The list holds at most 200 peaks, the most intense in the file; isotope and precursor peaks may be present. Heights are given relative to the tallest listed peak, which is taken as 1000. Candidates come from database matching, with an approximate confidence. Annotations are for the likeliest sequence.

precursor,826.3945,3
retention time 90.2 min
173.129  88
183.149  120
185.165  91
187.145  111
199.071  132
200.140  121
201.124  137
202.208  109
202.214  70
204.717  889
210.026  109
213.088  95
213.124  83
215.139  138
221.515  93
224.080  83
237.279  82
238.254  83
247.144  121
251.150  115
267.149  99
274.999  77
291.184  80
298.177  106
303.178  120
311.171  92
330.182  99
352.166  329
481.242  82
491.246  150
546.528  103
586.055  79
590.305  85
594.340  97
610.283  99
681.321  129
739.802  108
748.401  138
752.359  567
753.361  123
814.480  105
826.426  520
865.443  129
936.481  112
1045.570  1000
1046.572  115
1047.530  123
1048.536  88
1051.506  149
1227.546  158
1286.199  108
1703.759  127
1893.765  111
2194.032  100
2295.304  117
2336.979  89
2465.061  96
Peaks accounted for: 491.246 y5, 1047.530 y10, 481.242 b4, 610.283 b5, 681.321 b6, 752.359 b7, 865.443 b8, 936.481 b9, 1051.506 b10, 200.140 y2-18, 201.124 y2-17, 2194.032 y21-17, 753.361 b7 iso1, 1048.536 y10 iso1
Putative IDs:
- HETLEAAIADYSETVNELGDTAK, 90%
Modified residues: none | Calculated mass: 2476.1605 Da | Precursor mass error: +0.5 ppm | Explained intensity: 24% | Cleavages seen: 9 of 22 | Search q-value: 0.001 | Neutral mass: 2476.162 Da | Order not fixed by the main ion series: H1-L4, Y11-E13, T14-L18, G19-K23

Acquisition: Proteolysis was carried out with trypsin. What were the spectra measured on? Q Exactive.